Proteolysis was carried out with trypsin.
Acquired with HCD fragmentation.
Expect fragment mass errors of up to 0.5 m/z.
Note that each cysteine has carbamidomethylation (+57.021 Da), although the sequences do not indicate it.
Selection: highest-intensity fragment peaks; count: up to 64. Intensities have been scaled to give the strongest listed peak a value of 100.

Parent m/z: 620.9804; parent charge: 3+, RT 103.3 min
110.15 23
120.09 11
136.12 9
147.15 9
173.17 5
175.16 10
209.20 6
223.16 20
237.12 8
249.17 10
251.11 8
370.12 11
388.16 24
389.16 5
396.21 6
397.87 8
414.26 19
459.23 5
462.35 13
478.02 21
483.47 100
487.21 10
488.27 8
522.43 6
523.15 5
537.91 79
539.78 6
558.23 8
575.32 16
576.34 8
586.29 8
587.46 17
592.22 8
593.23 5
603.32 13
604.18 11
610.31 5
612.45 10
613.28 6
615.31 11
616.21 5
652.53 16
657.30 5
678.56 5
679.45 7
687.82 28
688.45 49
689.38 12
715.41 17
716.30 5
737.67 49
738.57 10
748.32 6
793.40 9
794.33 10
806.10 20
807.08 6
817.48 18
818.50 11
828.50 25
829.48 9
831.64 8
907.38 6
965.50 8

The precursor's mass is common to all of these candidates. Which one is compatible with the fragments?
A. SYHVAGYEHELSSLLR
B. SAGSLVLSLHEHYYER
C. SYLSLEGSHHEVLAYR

A, which is SYHVAGYEHELSSLLR.

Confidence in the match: 0.99
Peak assignments: Imm-H 110.15; Imm-Y 136.12; y1 175.16; a2 223.16; b2 251.11; b3-18 370.12; b3 388.16; b3 isotope 389.16; y8(2+) 478.02; b4 487.21; y4 488.27; y14(3+) 537.91; b5 558.23; y5 575.32; y5 isotope 576.34; b10(2+) 587.46; y15(3+) 592.22; b6 615.31; b6 isotope 616.21; y11(2+) 652.53; y6 688.45; y6 isotope 689.38; y13(2+) 737.67; y14(2+) 806.10; y7 817.48; y7 isotope 818.50; b8 907.38